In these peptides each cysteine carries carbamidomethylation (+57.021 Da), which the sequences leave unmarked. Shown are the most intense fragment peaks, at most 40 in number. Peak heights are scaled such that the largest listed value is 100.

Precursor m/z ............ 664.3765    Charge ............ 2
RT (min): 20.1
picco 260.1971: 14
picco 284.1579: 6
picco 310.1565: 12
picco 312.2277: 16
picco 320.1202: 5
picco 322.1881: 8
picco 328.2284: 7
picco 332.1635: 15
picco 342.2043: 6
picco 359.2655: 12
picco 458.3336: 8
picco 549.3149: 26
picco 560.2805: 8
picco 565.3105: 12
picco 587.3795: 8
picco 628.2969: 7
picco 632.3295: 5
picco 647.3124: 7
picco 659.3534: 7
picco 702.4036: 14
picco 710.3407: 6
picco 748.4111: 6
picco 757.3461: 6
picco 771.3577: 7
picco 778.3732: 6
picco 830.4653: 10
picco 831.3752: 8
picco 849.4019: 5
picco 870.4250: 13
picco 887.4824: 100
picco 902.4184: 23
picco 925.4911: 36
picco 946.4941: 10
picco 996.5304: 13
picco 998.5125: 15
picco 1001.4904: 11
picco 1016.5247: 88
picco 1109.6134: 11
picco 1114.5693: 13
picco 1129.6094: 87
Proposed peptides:
1. VVIEGQDEVVLK: firm
Mods: none; Elemental formula: C59H102N14O20; Calculated mass: 1326.7395 Da; Precursor error: -0.8 ppm; Share of listed intensity explained: 59%; Order not shown by the fragments: L11-K12
Explained peaks:
picco 260.1971: 14 = y2
picco 284.1579: 6 = none
picco 310.1565: 12 = none
picco 312.2277: 16 = b3
picco 320.1202: 5 = none
picco 322.1881: 8 = none
picco 328.2284: 7 = none
picco 332.1635: 15 = none
picco 342.2043: 6 = VIE internal
picco 359.2655: 12 = y3
picco 458.3336: 8 = y4
picco 549.3149: 26 = none
picco 560.2805: 8 = none
picco 565.3105: 12 = y10^2+
picco 587.3795: 8 = y5
picco 628.2969: 7 = none
picco 632.3295: 5 = none
picco 647.3124: 7 = none
picco 659.3534: 7 = none
picco 702.4036: 14 = y6
picco 710.3407: 6 = none
picco 748.4111: 6 = none
picco 757.3461: 6 = none
picco 771.3577: 7 = none
picco 778.3732: 6 = none
picco 830.4653: 10 = y7
picco 831.3752: 8 = none
picco 849.4019: 5 = none
picco 870.4250: 13 = b8
picco 887.4824: 100 = y8
picco 902.4184: 23 = none
picco 925.4911: 36 = none
picco 946.4941: 10 = none
picco 996.5304: 13 = none
picco 998.5125: 15 = y9-H2O
picco 1001.4904: 11 = none
picco 1016.5247: 88 = y9
picco 1109.6134: 11 = none
picco 1114.5693: 13 = none
picco 1129.6094: 87 = y10

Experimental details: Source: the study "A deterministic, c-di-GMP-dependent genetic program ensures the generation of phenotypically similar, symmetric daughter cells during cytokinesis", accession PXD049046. Species of origin: Myxococcus xanthus. Conditions of this sample: material: cells; treatment: biotin 100 µM and cephalexin 35 µg/ml; time: 4 h; medium: 1% CTT liquid medium; extract: streptavidin enrichment of biotinylated proteins, on-bead tryptic digest. Proteins were digested with trypsin. The measurements used Orbitrap Exploris 480 as the mass spectrometer and HCD for fragmentation.